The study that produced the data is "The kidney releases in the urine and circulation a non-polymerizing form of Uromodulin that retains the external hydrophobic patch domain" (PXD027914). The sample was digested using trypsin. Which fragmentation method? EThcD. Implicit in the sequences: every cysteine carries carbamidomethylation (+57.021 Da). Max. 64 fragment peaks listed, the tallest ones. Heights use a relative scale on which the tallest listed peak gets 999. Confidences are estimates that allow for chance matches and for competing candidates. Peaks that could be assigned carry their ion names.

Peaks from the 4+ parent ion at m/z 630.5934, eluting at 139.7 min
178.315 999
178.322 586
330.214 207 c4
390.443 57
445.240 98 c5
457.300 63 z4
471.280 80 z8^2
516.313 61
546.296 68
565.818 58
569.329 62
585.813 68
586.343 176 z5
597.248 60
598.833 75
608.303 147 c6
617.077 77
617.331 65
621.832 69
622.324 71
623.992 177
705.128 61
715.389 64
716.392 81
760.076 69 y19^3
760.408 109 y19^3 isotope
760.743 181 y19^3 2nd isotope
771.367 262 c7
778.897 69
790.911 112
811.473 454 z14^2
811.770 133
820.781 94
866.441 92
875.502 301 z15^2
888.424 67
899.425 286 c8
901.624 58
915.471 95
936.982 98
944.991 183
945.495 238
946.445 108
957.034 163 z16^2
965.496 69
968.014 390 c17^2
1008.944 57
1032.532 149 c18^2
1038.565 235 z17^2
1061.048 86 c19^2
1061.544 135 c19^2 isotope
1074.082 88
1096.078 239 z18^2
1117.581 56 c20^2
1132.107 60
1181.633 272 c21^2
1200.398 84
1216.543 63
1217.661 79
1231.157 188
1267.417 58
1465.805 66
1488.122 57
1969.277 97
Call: AGIADYYQKPINLDELLEGLKR
Chance of being right: 0.99
PTMs: none
Elemental formula: C114H183N29O35
Precursor error: +0.5 ppm
Matched intensity: 45%
Bond coverage: 12 of 21
Order not fixed by the main ion series: A1-I3, K9-D14, E15-L17